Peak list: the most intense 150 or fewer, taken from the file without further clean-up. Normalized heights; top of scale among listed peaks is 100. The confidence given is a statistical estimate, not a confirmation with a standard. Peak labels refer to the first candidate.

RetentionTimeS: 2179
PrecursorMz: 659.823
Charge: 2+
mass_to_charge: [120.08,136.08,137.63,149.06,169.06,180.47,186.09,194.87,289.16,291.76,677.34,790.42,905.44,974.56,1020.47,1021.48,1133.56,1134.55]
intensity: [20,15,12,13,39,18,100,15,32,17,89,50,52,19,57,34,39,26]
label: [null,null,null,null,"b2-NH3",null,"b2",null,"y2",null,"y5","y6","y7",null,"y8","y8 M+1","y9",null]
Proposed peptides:
* GQIDDIGIW(diox)NR (prob. 0.85)
Modified residues: dioxidation on W9
Formula: C56H87N17O20
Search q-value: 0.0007
Organism: Flavobacterium johnsoniae

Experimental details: This sample is of Flavobacterium johnsoniae UW101 origin. Sample conditions: strain: UW101; extract: SDS-PAGE gel bands, trypsin digest. Enzyme: trypsin. What were the spectra measured on? Orbitrap Fusion Lumos.